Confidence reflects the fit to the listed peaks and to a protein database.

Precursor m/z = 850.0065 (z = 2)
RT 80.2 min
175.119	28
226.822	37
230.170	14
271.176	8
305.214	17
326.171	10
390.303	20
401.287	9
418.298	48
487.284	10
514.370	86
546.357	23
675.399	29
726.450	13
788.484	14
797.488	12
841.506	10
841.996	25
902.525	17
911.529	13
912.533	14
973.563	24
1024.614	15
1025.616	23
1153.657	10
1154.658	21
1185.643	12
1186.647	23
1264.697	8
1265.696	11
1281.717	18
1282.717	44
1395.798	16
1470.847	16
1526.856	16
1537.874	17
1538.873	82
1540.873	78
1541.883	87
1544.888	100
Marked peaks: 175.119 [y1], 401.287 [y3], 514.370 [y4], 726.450 [y6], 797.488 [y7], 911.529 [y8], 1024.614 [y9], 1153.657 [y10], 1281.717 [y11], 418.298 [b1], 546.357 [b2], 675.399 [b3], 788.484 [b4], 902.525 [b5], 973.563 [b6], 1185.643 [b8], 271.176 [y2-NH3], 1264.697 [y11-NH3], 390.303 [a1], 326.171 [PDI internal], 305.214 [tag ion], 912.533 [y8 M+1], 1265.696 [y11-NH3 M+1]
Hits:
1. [TMTpro]-LQELNAPDIIIR (prob. 0.99)
Molecular formula: C70[13C]7H132N18[15N]2O22
Calculated monoisotopic mass: 1698.0001 Da
Intensity explained: 43%
Cleavages seen: 9 of 11
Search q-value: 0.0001
Precursor neutral mass: 1697.998 Da
Order not shown by the fragments: P7-D8

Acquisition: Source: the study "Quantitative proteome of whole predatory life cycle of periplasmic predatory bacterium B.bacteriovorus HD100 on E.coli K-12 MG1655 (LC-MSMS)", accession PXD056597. Sample source (organism): Bdellovibrio bacteriovorus HD100. The sample: strain: HD100 and K-12 MG1655; material: cell pellet; genotype: wild type; medium: Ca/HEPES buffer. Peptides were produced with trypsin as the protease. Tandem mass spectra were obtained on Orbitrap Fusion Lumos.